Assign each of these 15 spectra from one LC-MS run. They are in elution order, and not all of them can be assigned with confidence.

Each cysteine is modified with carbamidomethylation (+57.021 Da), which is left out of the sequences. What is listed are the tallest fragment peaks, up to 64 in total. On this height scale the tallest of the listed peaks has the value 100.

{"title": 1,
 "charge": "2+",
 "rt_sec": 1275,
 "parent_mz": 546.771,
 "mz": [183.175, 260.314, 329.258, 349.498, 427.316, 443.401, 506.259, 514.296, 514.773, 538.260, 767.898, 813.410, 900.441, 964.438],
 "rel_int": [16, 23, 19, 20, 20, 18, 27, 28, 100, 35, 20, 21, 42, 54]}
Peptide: KSDTM[Oxidation]PLER
Certainty: probable, 90%
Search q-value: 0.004
Protein's organism: Chaetomium thermophilum
Fragment assignments:
  514.296 y4
  964.438 y8
  813.410 y7-CH4SO
  900.441 y8-CH4SO
  514.773 parent-CH4SO++
  538.260 parent-NH3++

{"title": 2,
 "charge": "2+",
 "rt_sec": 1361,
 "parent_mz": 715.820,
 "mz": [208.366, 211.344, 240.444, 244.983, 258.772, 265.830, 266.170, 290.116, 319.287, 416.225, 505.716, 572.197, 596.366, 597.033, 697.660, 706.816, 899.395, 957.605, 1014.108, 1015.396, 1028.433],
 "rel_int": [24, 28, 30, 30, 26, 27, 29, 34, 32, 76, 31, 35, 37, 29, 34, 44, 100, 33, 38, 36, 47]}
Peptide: MSALEGHSSDGPSR
Certainty: probable, 90%
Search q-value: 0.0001
Protein's organism: Chaetomium thermophilum
Fragment assignments:
  416.225 y4
  899.395 y9
  1028.433 y10
  290.116 b3
  505.716 y10-H2O++
  706.816 parent-H2O++

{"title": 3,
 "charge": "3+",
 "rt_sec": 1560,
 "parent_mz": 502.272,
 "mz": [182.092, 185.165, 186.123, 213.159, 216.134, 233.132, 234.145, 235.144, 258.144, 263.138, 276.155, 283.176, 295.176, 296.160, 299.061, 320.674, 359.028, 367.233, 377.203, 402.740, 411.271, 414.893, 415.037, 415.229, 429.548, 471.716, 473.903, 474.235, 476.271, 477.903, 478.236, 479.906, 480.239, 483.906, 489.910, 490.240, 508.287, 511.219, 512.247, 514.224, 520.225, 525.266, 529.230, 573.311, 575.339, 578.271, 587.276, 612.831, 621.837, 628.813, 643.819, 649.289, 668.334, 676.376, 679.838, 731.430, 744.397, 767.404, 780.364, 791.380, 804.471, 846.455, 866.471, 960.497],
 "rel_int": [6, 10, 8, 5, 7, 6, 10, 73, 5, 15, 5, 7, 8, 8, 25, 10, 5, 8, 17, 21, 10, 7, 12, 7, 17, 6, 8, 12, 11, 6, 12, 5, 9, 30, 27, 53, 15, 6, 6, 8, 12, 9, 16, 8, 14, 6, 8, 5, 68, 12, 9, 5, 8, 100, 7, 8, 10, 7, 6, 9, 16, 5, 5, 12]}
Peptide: YVPGKNDGVVVTEK
Certainty: secure, 99%
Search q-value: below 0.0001
Protein's organism: Chaetomium thermophilum
Fragment assignments:
  276.155 y2
  377.203 y3
  476.271 y4
  575.339 y5
  731.430 y7
  846.455 y8
  960.497 y9
  573.311 y11++
  621.837 y12++
  414.893 y12+++
  263.138 b2
  258.144 y2-H2O
  612.831 y12-H2O++
  235.144 a2
  283.176 internal PGK
  512.247 internal PGKND
  415.229 y12+++ iso1

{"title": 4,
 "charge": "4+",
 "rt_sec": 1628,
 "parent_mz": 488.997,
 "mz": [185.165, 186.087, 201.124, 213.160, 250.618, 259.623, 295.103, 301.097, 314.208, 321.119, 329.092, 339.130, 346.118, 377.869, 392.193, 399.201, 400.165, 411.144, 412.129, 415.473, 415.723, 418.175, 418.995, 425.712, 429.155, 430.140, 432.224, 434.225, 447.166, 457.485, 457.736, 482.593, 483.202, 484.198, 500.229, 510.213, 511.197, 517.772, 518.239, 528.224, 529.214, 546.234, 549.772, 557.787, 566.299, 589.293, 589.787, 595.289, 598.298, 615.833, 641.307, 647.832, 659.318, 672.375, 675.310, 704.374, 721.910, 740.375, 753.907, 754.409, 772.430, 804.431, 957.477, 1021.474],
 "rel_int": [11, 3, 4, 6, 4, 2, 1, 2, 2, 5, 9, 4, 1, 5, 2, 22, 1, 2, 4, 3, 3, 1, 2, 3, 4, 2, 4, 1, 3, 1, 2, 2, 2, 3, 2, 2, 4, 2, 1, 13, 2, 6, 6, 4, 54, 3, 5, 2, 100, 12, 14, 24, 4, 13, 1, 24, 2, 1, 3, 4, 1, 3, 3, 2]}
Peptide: QGCTVIVPYREEM[Oxidation]AKR
Certainty: probable, 90%
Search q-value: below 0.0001
Protein's organism: Chaetomium thermophilum
Fragment assignments:
  549.772 y8++
  598.298 y9++
  399.201 y9+++
  647.832 y10++
  432.224 y10+++
  704.374 y11++
  753.907 y12++
  804.431 y13++
  186.087 b2
  346.118 b3
  447.166 b4
  546.234 b5
  659.318 b6
  517.772 y8-CH4SO++
  566.299 y9-CH4SO++
  589.293 y9-H2O++
  589.787 y9-NH3++
  615.833 y10-CH4SO++
  672.375 y11-CH4SO++
  721.910 y12-CH4SO++
  772.430 y13-CH4SO++
  329.092 b3-NH3
  429.155 b4-H2O
  430.140 b4-NH3
  528.224 b5-H2O
  641.307 b6-H2O
  740.375 b7-H2O
  518.239 a5
  185.165 internal VI-CO
  201.124 internal TV
  213.160 internal VI
  314.208 internal TVI
  418.175 internal GCTV
  675.310 internal PYREE
  754.409 y12++ iso1

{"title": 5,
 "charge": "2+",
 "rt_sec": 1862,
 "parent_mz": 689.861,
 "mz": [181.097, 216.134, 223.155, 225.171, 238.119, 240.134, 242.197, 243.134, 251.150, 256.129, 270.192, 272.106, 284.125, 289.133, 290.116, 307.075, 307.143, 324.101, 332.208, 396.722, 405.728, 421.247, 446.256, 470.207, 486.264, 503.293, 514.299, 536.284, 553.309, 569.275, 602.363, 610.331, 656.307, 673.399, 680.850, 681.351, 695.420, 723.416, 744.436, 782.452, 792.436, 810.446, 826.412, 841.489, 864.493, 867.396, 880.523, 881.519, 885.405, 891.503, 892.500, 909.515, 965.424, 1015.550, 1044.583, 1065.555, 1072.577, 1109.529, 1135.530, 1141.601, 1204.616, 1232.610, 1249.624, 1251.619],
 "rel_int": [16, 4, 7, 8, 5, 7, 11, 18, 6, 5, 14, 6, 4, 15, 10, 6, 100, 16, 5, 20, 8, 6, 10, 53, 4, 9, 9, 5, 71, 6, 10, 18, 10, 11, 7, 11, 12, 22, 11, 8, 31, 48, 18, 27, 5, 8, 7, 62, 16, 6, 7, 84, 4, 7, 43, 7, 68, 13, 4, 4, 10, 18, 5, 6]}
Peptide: RIPADGLSVYCK
Certainty: secure, 99%
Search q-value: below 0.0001
Protein's organism: Chaetomium thermophilum
Fragment assignments:
  307.143 y2
  470.207 y3
  569.275 y4
  656.307 y5
  826.412 y7
  1109.529 y10
  270.192 b2
  553.309 b5
  610.331 b6
  723.416 b7
  810.446 b8
  405.728 b8++
  909.515 b9
  1072.577 b10
  1232.610 b11
  289.133 y2-H2O
  290.116 y2-NH3
  536.284 b5-NH3
  792.436 b8-H2O
  396.722 b8-H2O++
  891.503 b9-H2O
  446.256 b9-H2O++
  242.197 a2
  695.420 a7
  782.452 a8
  881.519 a9
  1044.583 a10
  1204.616 a11
  680.850 parent-H2O++
  681.351 parent-NH3++
  284.125 internal PAD
  324.101 internal YC
  892.500 b9-H2O iso1

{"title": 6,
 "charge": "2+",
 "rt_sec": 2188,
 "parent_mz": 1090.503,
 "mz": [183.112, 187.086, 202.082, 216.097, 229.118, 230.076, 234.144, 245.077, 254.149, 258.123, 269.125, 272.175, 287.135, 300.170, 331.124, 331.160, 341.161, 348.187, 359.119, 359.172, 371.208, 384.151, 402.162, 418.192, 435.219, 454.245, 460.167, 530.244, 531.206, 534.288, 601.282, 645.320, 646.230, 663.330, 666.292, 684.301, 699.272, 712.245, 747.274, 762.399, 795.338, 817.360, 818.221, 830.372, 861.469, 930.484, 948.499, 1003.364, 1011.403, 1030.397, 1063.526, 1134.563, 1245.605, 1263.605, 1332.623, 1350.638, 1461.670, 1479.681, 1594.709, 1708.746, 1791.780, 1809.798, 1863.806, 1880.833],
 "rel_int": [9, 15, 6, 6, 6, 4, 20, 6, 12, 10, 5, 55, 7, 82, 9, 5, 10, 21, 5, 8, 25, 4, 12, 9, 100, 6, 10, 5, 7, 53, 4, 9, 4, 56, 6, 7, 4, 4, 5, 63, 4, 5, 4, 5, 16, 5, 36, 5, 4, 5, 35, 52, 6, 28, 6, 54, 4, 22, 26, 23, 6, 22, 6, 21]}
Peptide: IWATNDESEADSVVEVSNSK
Certainty: secure, 99%
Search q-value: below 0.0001
Protein's organism: Chaetomium thermophilum
Fragment assignments:
  234.144 y2
  348.187 y3
  435.219 y4
  534.288 y5
  663.330 y6
  762.399 y7
  861.469 y8
  948.499 y9
  1063.526 y10
  1134.563 y11
  1263.605 y12
  1350.638 y13
  1479.681 y14
  1594.709 y15
  1708.746 y16
  1809.798 y17
  1880.833 y18
  300.170 b2
  371.208 b3
  830.372 b7
  331.160 y3-NH3
  418.192 y4-NH3
  645.320 y6-H2O
  930.484 y9-H2O
  1245.605 y12-H2O
  1332.623 y13-H2O
  1461.670 y14-H2O
  1791.780 y17-H2O
  1863.806 y18-NH3
  454.245 b4-H2O
  684.301 b6-NH3
  272.175 a2
  202.082 internal SN
  216.097 internal TN
  229.118 internal VE
  230.076 internal ND
  245.077 internal DE
  258.123 internal WA
  269.125 internal ATN-H2O
  287.135 internal ATN
  331.124 internal TND
  341.161 internal WAT-H2O
  359.119 internal NDE
  359.172 internal WAT
  402.162 internal ATND
  460.167 internal TNDE

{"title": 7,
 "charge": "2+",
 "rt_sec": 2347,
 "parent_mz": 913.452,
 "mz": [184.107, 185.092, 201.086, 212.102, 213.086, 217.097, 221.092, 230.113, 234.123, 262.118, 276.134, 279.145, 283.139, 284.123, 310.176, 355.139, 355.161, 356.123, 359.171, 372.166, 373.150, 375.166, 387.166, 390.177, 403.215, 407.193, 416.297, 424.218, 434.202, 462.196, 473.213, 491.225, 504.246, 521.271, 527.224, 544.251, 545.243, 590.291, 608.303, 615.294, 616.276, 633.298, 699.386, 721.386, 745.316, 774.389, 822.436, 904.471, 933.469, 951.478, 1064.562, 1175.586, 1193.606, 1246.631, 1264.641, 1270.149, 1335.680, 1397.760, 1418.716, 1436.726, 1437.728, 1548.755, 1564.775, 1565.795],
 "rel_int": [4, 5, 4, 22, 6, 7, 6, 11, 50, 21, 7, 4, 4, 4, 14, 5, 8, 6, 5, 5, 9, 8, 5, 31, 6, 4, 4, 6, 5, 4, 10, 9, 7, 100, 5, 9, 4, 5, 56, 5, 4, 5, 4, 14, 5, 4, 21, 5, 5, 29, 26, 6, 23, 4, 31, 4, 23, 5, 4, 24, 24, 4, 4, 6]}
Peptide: NFQTAAEIETLSPNYK
Certainty: secure, 99%
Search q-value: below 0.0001
Protein's organism: Chaetomium thermophilum
Fragment assignments:
  310.176 y2
  424.218 y3
  521.271 y4
  608.303 y5
  721.386 y6
  822.436 y7
  951.478 y8
  1064.562 y9
  1193.606 y10
  1264.641 y11
  1335.680 y12
  1436.726 y13
  1564.775 y14
  262.118 b2
  390.177 b3
  491.225 b4
  633.298 b6
  407.193 y3-NH3
  504.246 y4-NH3
  590.291 y5-H2O
  933.469 y8-H2O
  1175.586 y10-H2O
  1246.631 y11-H2O
  1418.716 y13-H2O
  774.389 y14-NH3++
  372.166 b3-H2O
  373.150 b3-NH3
  473.213 b4-H2O
  544.251 b5-H2O
  615.294 b6-H2O
  616.276 b6-NH3
  745.316 b7-NH3
  234.123 a2
  184.107 internal PN-CO
  185.092 internal SP
  201.086 internal AE
  212.102 internal PN
  230.113 internal QT
  276.134 internal FQ
  375.166 internal PNY
  462.196 internal SPNY
  1437.728 y13 iso1

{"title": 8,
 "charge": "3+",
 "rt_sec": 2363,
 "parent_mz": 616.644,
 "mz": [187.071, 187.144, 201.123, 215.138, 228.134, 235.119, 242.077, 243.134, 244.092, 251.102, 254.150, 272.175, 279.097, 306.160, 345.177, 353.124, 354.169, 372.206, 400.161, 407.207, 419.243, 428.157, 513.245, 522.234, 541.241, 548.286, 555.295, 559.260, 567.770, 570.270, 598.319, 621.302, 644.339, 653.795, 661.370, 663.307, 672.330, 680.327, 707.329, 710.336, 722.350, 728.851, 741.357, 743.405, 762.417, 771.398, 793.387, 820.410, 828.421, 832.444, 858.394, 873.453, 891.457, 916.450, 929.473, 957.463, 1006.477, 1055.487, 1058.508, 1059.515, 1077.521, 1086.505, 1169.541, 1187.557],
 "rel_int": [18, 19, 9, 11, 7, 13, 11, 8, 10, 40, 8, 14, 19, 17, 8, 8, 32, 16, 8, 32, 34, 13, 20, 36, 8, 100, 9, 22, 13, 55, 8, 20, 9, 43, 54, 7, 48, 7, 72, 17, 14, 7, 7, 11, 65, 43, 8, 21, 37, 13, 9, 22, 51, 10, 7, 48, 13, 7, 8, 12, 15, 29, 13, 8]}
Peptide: GSLREEVGEETIELMR
Certainty: secure, 99%
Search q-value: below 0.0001
Protein's organism: Chaetomium thermophilum
Fragment assignments:
  306.160 y2
  419.243 y3
  548.286 y4
  661.370 y5
  762.417 y6
  891.457 y7
  1077.521 y9
  672.330 b6
  771.398 b7
  828.421 b8
  957.463 b9
  1086.505 b10
  1187.557 b11
  644.339 y5-NH3
  873.453 y7-H2O
  1059.515 y9-H2O
  1169.541 b11-H2O
  743.405 a7
  929.473 a9
  1058.508 a10
  187.071 internal GE
  187.144 internal TI-CO
  201.123 internal SL
  215.138 internal TI
  243.134 internal IE
Probable co-eluting peptide: DYLPHELGEATVDTMR, charge 3, m/z 616.29; its peaks: b2 279.097, y3 407.207, y4 522.234, y5 621.302, y6 722.350, y7 793.387

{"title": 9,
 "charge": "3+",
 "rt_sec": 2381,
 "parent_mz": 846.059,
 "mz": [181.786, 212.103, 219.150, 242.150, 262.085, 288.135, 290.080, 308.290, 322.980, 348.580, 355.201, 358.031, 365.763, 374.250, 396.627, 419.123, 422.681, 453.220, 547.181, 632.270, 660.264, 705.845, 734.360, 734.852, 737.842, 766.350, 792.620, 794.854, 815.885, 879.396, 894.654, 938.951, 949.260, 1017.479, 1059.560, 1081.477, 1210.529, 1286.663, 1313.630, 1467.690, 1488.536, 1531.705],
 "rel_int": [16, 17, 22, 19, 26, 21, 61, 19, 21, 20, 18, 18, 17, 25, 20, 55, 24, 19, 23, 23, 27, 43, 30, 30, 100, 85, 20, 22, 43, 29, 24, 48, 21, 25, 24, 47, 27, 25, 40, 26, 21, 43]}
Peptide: CEEAGIVFVGPPAQAMADM[Oxidation]GDKAR
Certainty: probable, 90%
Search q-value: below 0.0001
Protein's organism: Chaetomium thermophilum
Fragment assignments:
  374.250 y3
  879.396 y8
  1081.477 y10
  737.842 y14++
  1531.705 y15
  766.350 y15++
  815.885 y16++
  938.951 y18++
  290.080 b2
  419.123 b3
  547.181 b5
  660.264 b6
  1017.479 y10-CH4SO
  632.270 y12-NH3++
  1313.630 y13-CH4SO
  705.845 y14-CH4SO++
  1467.690 y15-CH4SO
  262.085 a2
  242.150 internal AGI

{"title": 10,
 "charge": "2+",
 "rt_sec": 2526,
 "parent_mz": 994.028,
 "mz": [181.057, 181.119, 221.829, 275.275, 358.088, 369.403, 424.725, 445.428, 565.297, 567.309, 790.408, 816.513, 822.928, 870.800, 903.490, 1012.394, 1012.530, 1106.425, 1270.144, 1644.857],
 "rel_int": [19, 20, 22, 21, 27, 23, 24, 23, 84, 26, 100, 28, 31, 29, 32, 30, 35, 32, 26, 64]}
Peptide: GLATPSGSATLQLPQPSFSK
Certainty: uncertain, 60%
Competing matches: something unlisted, uncertain, 40%
Fragment assignments:
  565.297 y5
  790.408 y7
  903.490 y8
  1644.857 y16
  822.928 y16++

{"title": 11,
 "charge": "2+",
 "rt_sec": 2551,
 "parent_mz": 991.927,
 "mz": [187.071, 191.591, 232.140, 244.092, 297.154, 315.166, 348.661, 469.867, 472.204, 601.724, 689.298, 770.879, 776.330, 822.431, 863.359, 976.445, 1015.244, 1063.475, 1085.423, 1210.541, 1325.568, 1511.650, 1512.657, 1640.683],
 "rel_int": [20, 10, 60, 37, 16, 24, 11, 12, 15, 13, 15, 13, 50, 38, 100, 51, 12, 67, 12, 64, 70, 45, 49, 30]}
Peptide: GEGVEWDFSLSSGGGGGGDGR
Certainty: secure, 99%
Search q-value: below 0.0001
Protein's organism: Chaetomium thermophilum
Fragment assignments:
  232.140 y2
  689.298 y9
  776.330 y10
  863.359 y11
  976.445 y12
  1063.475 y13
  1210.541 y14
  1325.568 y15
  1511.650 y16
  1640.683 y17
  187.071 b2
  244.092 b3
  472.204 b5
  1512.657 y16 iso1

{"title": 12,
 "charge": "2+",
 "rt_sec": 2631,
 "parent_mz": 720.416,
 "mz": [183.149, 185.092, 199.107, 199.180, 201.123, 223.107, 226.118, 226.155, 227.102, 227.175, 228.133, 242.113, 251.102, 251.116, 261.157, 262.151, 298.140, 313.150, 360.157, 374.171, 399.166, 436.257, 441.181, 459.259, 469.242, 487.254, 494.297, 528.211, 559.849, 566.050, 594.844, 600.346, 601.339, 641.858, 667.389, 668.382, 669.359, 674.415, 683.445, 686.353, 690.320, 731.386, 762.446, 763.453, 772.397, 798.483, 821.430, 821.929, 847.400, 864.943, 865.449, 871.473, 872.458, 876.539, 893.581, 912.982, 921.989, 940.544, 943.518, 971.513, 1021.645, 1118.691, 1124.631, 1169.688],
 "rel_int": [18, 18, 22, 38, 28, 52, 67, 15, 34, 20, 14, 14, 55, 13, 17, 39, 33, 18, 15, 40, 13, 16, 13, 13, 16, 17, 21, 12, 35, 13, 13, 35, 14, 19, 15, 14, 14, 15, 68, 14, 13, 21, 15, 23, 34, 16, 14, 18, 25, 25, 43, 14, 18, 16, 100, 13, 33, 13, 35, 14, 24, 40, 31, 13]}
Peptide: SYAPGAPIPLLVNK
Certainty: probable, 90%
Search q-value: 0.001
Protein's organism: Chaetomium thermophilum
Fragment assignments:
  261.157 y2
  683.445 y6
  893.581 y8
  1021.645 y10
  1118.691 y11
  559.849 y11++
  251.102 b2
  668.382 y13-NH3++
  223.107 a2
  226.118 internal APG
  436.257 internal PGAPI

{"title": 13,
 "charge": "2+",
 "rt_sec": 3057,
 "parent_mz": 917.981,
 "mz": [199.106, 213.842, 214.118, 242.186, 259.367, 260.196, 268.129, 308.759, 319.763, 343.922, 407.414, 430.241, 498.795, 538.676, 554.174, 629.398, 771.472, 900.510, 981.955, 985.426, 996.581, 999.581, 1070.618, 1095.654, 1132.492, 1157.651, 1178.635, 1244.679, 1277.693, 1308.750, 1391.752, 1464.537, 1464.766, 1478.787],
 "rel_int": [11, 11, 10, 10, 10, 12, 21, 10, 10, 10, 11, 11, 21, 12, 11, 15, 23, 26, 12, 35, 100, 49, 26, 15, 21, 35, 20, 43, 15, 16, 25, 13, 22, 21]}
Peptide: ASPTSFSSAVEAALQQIK
Certainty: secure, 99%
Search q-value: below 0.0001
Protein's organism: Chaetomium thermophilum
Fragment assignments:
  260.196 y2
  629.398 y5
  771.472 y7
  900.510 y8
  999.581 y9
  1070.618 y10
  1157.651 y11
  1244.679 y12
  1391.752 y13
  1478.787 y14
  242.186 y2-H2O

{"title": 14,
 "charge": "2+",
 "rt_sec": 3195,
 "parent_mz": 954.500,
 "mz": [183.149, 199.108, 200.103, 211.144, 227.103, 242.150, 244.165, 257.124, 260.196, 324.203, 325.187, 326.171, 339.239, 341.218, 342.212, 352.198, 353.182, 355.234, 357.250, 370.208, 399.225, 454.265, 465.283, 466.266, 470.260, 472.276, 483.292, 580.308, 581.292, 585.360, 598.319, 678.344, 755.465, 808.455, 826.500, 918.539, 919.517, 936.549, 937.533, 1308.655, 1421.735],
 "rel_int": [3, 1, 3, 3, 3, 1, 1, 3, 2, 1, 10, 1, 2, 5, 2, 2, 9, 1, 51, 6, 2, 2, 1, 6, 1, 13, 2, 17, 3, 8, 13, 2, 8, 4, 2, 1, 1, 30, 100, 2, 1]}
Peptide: LFPEIEVNYWLYPPK
Certainty: favoured, 75%
Competing matches: something unlisted, outside chance, 25%
Fragment assignments:
  244.165 y2
  341.218 y3
  1308.655 y10
  1421.735 y11

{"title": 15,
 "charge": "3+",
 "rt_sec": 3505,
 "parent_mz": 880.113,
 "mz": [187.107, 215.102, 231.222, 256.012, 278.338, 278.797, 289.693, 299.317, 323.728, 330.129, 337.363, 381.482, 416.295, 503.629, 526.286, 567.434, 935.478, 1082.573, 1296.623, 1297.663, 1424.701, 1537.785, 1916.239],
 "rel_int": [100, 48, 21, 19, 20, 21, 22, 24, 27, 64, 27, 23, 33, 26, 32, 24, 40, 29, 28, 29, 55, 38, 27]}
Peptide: DVDFPSLEVVLGAFDVSSTEDIRK
Certainty: probable, 90%
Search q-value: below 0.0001
Protein's organism: Chaetomium thermophilum
Fragment assignments:
  416.295 y3
  935.478 y8
  1424.701 y13
  1537.785 y14
  215.102 b2
  330.129 b3
  187.107 a2
  526.286 internal PSLEV

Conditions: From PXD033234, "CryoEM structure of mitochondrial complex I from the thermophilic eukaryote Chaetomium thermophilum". This one is from Thermochaetoides thermophila. Conditions of this sample: material: purified mitochondrial complex I. Digestion of the proteins employed trypsin. Fragmentation by HCD; spectra measured on Orbitrap Fusion Lumos.